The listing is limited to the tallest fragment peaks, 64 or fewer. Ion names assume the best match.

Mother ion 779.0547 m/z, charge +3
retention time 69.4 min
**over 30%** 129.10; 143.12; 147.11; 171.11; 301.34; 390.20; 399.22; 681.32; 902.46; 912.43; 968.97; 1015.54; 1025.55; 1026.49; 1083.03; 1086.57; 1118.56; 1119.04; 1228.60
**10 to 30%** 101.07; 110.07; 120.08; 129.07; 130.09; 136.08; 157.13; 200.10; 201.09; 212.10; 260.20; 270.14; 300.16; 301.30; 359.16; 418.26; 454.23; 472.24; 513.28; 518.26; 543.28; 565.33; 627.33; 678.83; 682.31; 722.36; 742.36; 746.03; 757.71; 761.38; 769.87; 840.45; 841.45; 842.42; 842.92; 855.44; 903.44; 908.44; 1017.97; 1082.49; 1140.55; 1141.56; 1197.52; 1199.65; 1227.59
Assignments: {"1026.49": "y17^2", "171.11": "b2", "912.43": "y15^2", "143.12": "a2", "147.11": "y1", "1083.03": "y18^2", "681.32": "y5", "968.97": "y16^2", "129.10": "y1-H2O", "1025.55": "b9", "1118.56": "y19^2", "390.20": "y3", "399.22": "b4", "722.36": "y18^3", "1197.52": "y10", "200.10": "int AQ", "110.07": "imm(H)", "1082.49": "y9", "130.09": "y1-NH3", "136.08": "imm(Y)", "746.03": "y19^3", "769.87": "b14-NH3^2", "513.28": "b9^2", "627.33": "b11^2", "1017.97": "y17-NH3^2", "101.07": "imm(Q)", "300.16": "int AID", "518.26": "y4", "678.83": "b12^2", "908.44": "y7"}
Best match: VAIDLGYRHIDCAQVYQNEK (0.99)
Mods: none
Matched intensity: 56%
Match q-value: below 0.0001
From protein: Aldo-keto reductase family 1 member B1 (Akr1b1, P45376)
Location: 34-53
Species: Mus musculus
Precursor neutral mass: 2334.142 Da
Residues whose order the peaks leave open: G6-H9, Q14-V15, N18-E19
Apparently also in the isolation window: ASAELALGENNEVLK, 2+, precursor 779.41. Ions: y2 260.20, b4 359.16, b5 472.24, b6 543.28, b9 842.42, y8 902.46, y9 1015.54, y10 1086.57

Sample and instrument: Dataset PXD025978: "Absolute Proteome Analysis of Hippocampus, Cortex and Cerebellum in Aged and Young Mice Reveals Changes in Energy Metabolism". This one is from Mus musculus. Recorded for this sample: strain: C57BL/10J; extract: SDS lysate, MED FASP LysC and trypsin digest. Digested with trypsin. Spectra were recorded on Q Exactive HF using HCD fragmentation.